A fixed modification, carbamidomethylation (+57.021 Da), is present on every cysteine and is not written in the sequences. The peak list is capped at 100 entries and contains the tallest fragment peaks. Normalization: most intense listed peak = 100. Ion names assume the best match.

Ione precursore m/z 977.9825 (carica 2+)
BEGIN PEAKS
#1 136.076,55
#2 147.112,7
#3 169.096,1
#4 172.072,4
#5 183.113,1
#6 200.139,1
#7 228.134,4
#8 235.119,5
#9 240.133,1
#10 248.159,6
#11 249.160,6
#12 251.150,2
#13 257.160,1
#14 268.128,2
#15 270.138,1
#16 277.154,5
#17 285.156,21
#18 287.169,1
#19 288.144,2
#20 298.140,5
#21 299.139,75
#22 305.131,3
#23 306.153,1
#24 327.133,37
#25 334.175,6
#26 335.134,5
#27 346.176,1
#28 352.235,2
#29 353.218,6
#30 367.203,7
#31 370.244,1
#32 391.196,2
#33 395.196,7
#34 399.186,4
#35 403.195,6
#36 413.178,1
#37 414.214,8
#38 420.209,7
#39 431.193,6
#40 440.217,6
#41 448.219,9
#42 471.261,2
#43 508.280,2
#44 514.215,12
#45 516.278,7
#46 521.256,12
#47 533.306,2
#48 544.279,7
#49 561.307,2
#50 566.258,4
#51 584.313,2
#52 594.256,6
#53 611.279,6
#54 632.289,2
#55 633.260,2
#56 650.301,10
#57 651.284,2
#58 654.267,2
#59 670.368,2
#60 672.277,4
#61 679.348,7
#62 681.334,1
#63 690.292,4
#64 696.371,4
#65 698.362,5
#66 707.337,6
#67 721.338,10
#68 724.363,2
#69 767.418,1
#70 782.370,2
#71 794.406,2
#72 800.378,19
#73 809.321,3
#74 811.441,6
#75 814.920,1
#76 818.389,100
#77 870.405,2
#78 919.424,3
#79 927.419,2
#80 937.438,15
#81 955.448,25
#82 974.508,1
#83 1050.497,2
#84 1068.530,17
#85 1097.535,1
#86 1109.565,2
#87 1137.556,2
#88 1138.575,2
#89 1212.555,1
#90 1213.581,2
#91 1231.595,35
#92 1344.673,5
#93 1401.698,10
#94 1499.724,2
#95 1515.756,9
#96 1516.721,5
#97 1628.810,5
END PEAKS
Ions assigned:
- 136.08: Imm-Y
- 147.11: y1
- 169.10: PA internal
- 172.07: NG internal
- 200.14: LN-CO internal
- 228.13: LN internal
- 235.12: HP internal
- 248.16: y2
- 249.16: YL-CO internal
- 251.15: LH internal
- 277.15: YL internal
- 285.16: LNG internal
- 287.17: y3-H2O
- 298.14: PAE internal
- 299.14: a2
- 306.15: HPA internal
- 327.13: b2
- 334.18: GIY internal
- 391.20: YLN internal
- 399.19: PAET internal
- 414.21: YLH internal
- 420.21: y4
- 440.22: b3
- 448.22: YLNG internal
- 514.22: PAETN[Deamidated] internal
- 521.26: y5
- 594.26: b5-NH3
- 611.28: b5
- 632.29: y6-H2O
- 650.30: y6
- 696.37: a6
- 707.34: b6-NH3
- 721.34: y7
- 724.36: b6
- 800.38: y8-H2O
- 814.92: y15²⁺
- 818.39: y8
- 870.41: b7-NH3
- 937.44: y9-H2O
- 955.45: y9
- 1068.53: y10
- 1137.56: b9
- 1213.58: y11-H2O
- 1231.60: y11
- 1344.67: y12
- 1401.70: y13
- 1515.76: y14
- 1628.81: y15
Interpretation: YYLNGIYLHPAETN[Deamidated]GTK
Match confidence: 0.98
Modifications: deamidation on N14; Elemental formula: C90H131N21O28; Precursor error: +1.6 ppm; Cleavages seen: 14 of 16; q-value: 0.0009; Source protein: Beta sliding clamp (SAMN04488557_0021, A0A1I7MTF9); Position in protein: 154-170; Measured neutral mass: 1953.950 Da

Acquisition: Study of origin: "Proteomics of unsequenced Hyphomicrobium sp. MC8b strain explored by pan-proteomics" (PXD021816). organism=Hyphomicrobium sp. MC8b. Digestion was done with trypsin. Instrument: Q Exactive HF.